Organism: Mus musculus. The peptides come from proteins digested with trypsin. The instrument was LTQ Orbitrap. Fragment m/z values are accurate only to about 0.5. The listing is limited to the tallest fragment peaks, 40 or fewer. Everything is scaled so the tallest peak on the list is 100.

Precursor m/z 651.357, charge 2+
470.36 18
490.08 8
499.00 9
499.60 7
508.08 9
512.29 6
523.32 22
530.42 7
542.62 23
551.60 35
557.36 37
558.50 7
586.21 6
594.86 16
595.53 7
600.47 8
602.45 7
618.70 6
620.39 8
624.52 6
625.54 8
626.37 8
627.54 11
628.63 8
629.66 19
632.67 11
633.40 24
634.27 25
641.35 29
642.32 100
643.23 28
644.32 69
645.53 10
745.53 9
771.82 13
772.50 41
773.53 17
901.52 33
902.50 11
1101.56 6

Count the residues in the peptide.
12 amino acid residues.

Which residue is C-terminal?
Arginine, R.

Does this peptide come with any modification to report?
No.

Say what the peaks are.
[(470.36, "y4+"), (557.36, "y5+ +S"), (644.32, "y6+ +S"), (772.50, "y7+ +K"), (901.52, "y8+ +E"), (508.08, "y9++ +L"), (1101.56, "y10+ +S"), (551.60, "y10++"), (594.86, "y11++ +S"), (530.42, "b5+"), (745.53, "b7+ +KS"), (626.37, "y6-H2O+"), (499.00, "y9-H2O++"), (512.29, "b5-H2O+"), (641.35, "b6-NH3+"), (642.32, "prec-H2O++"), (558.50, "y5+ 13C"), (773.53, "y7+ 13C"), (902.50, "y8+ 13C")]

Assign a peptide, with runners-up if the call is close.
LSSLEKSSPTPR
ID confidence: 99%

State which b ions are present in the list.
b5 and b7.

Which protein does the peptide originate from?
Elongation factor 1-delta (Eef1d, P57776), residues 112 to 123.

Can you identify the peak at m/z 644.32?
At m/z 644.32: y6+, corresponding to the last 6 residues (SSPTPR), charge 1+.

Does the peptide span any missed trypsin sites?
The number of missed sites is 1: after K6.